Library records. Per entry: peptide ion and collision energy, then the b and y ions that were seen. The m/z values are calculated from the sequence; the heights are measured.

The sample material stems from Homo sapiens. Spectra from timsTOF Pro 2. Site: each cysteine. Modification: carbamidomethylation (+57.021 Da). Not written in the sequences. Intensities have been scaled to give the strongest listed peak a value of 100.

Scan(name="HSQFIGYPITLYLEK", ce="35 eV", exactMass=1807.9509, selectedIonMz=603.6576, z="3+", mass_to_charge=[225.098, 276.155, 335.669, 353.157, 389.239, 417.201, 488.789, 500.225, 552.303, 570.321, 613.309, 665.387, 670.331, 766.435, 767.409, 833.394, 879.519, 976.571, 1043.531, 1139.635, 1196.656, 1257.663], relInt=[19, 34, 13, 13, 47, 20, 15, 75, 23, 14, 19, 17, 100, 51, 11, 19, 15, 41, 5, 14, 12, 2], annotation=["b2", "y2", "b6^2", "b3", "y3", "b7^2", "y8^2", "b4", "y4", "y9^2", "b5", "y5", "b6", "y6", "b13^2", "b7", "y7", "y8", "b9", "y9", "y10", "b11"])

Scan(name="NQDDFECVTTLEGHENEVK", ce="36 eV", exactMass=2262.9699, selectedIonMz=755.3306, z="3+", mass_to_charge=[246.181, 358.136, 406.698, 471.220, 489.267, 527.762, 578.286, 618.309, 620.231, 628.810, 749.274, 755.368, 758.359, 812.390, 822.880, 896.415, 909.304, 941.432, 953.928, 1008.373, 1011.441, 1054.516, 1075.471, 1155.564, 1256.612, 1355.680], relInt=[71, 58, 76, 64, 16, 61, 69, 16, 45, 75, 42, 58, 59, 63, 73, 100, 48, 81, 53, 67, 91, 52, 18, 33, 63, 8], annotation=["y2", "b3", "y7^2", "y8^2", "y4", "y9^2", "y10^2", "y5", "b5", "y11^2", "b6", "y6", "y13^2", "y7", "y14^2", "y15^2", "b7", "y8", "y16^2", "b8", "y17^2", "y9", "y18^2", "y10", "y11", "y12"])

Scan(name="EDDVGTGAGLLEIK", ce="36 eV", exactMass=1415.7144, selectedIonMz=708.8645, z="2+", mass_to_charge=[260.197, 360.104, 389.239, 459.172, 502.324, 615.408, 672.429, 743.466, 745.300, 800.488, 802.321, 901.535, 958.557, 1057.625, 1172.652], relInt=[79, 64, 49, 43, 32, 67, 100, 42, 42, 87, 30, 41, 41, 50, 17], annotation=["y2", "b3", "y3", "b4", "y4", "y5", "y6", "y7", "b8", "y8", "b9", "y9", "y10", "y11", "y12"])

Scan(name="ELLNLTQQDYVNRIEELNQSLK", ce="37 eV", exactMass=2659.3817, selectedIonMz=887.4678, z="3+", mass_to_charge=[243.134, 356.218, 470.261, 583.345, 589.330, 672.367, 684.393, 721.902, 803.433, 812.451, 831.457, 860.947, 915.473, 924.976, 960.500, 989.005, 1039.529, 1055.537, 1096.071, 1153.093, 1201.103, 1209.635], relInt=[100, 28, 54, 56, 69, 58, 5, 36, 27, 32, 40, 40, 20, 37, 13, 52, 47, 17, 31, 58, 32, 15], annotation=["b2", "b3", "b4", "b5", "y5", "y11^2", "b6", "y12^2", "y13^2", "b7", "y7", "y14^2", "b15^2", "y15^2", "y8", "y16^2", "y17^2", "b9", "y18^2", "y19^2", "b20^2", "y20^2"])

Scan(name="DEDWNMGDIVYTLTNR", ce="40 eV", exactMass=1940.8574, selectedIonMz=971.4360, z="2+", mass_to_charge=[289.162, 360.104, 390.210, 503.294, 546.183, 604.341, 660.226, 767.405, 791.266, 848.288, 866.473, 963.315, 979.557, 1094.584, 1151.605, 1338.531, 1396.689], relInt=[7, 50, 7, 41, 40, 100, 47, 24, 27, 15, 40, 46, 25, 17, 81, 23, 45], annotation=["y2", "b3", "y3", "y4", "b4", "y5", "b5", "y6", "b6", "b7", "y7", "b8", "y8", "y9", "y10", "b11", "y12"])

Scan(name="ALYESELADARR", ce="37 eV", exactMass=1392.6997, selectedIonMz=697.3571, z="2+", mass_to_charge=[348.192, 402.257, 517.284, 588.321, 693.309, 701.405, 806.393, 830.448, 877.430, 917.480, 992.457, 1046.522, 1219.595], relInt=[54, 100, 11, 26, 5, 29, 23, 28, 11, 62, 12, 23, 19], annotation=["b3", "y3", "y4", "y5", "b6", "y6", "b7", "y7", "b8", "y8", "b9", "y9", "b11"])